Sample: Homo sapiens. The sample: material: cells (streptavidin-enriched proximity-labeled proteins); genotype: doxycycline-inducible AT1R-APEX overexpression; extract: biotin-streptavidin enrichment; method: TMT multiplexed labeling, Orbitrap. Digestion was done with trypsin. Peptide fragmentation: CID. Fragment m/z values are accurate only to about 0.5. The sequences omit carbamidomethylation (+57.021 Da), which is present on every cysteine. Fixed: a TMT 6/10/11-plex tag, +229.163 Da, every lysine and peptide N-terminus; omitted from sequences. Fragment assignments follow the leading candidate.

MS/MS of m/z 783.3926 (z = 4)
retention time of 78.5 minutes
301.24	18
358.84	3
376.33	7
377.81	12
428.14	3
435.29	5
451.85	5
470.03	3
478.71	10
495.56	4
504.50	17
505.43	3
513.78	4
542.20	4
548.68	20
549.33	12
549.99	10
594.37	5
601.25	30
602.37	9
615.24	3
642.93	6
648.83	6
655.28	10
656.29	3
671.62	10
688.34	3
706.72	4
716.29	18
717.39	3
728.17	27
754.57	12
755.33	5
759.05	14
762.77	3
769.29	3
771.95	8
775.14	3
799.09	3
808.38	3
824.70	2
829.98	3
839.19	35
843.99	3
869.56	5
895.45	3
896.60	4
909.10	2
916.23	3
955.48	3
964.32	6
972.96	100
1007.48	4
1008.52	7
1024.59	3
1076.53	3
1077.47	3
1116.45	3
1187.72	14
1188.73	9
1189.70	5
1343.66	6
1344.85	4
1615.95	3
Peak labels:
376.33  y1
504.50  y2
601.25  y3
716.29  y4
358.84  y4++
451.85  y5++
759.05  y10++
839.19  y11++
895.45  y12++
301.24  b1
542.20  b4
655.28  b5
754.57  b6
377.81  b6++
869.56  b7
1116.45  b9
1187.72  b10
671.62  b12++
728.17  b13++
799.09  b14-H2O++
505.43  y2 isotope
602.37  y3 isotope
656.29  b5 isotope
717.39  y4 isotope
1188.73  b10 isotope
Plausible peptides:
- ALGALVDSCAPGLCPDWESWDPQK (almost certain, 99%)
Modified residues: only the fixed ones | Chemical formula: C133[13C]8H214N32[15N]2O42S2 | Calculated monoisotopic mass: 3129.5305 Da | Intensity explained: 49% | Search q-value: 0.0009 | Protein match: Filamin-B (FLNB, O75369) | Location: 170-193 | Protein's organism: Homo sapiens